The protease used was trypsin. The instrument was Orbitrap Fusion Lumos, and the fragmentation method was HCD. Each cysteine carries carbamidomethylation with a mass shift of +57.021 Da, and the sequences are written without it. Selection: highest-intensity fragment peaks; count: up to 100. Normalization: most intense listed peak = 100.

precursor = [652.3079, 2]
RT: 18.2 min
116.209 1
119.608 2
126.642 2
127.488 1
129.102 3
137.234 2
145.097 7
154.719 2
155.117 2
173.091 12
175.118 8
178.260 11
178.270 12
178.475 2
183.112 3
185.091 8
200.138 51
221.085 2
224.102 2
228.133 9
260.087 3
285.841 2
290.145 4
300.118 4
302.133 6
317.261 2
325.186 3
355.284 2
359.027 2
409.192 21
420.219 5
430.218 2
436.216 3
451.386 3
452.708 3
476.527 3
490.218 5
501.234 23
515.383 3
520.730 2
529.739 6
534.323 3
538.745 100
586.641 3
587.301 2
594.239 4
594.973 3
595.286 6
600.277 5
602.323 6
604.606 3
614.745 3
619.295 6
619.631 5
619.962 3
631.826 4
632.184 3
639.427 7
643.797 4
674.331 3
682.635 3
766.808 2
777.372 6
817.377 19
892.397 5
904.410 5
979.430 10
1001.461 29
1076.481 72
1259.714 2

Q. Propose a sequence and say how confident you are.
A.
1. NLPSDTEKEDR, 99%

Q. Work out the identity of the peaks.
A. y1 (175.12) | y2 (290.15) | y6 (777.37) | y7 (892.40) | y8 (979.43) | y8++ (490.22) | y9 (1076.48) | y9++ (538.75) | y10++ (595.29) | b2 (228.13) | b3 (325.19) | y9-H2O++ (529.74) | a2 (200.14) | prec-NH3++ (643.80) | PS internal (185.09) | PSD internal (300.12)